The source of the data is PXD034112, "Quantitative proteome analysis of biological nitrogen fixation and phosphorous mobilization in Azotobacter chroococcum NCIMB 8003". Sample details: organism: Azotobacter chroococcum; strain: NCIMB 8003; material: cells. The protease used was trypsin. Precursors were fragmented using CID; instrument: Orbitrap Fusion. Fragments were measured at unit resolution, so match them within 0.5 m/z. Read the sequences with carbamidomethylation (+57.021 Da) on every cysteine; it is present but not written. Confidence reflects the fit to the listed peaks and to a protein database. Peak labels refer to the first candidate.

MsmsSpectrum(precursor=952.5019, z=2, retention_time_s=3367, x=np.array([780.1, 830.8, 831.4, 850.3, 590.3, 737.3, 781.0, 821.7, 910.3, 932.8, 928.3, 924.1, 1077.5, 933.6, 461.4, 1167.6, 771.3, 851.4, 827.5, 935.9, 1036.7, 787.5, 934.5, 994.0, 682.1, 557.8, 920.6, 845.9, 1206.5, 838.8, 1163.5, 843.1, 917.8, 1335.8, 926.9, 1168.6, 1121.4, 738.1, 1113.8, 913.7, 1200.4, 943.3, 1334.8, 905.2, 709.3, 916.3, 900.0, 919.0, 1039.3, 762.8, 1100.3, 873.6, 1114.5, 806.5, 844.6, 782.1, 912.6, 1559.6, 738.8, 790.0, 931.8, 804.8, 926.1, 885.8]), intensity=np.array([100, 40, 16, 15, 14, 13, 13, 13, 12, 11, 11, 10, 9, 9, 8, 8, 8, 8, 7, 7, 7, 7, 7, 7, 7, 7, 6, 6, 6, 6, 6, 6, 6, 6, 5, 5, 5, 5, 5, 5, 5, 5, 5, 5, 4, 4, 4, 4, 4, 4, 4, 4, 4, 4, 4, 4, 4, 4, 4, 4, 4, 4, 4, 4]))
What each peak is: {"780.1": "y13++", "830.8": "y14++", "850.3": "y7", "590.3": "y5", "737.3": "y6", "821.7": "y14-H2O++", "1077.5": "y9", "461.4": "y4", "1167.6": "b10", "851.4": "y7 iso1", "827.5": "b7", "1036.7": "b9-H2O", "1168.6": "b10 iso1"}
Top candidate: LMTPQQQQVLFENTAR [0.90]
Precursor mass error: +14.2 ppm | Measured neutral mass: 1902.989 Da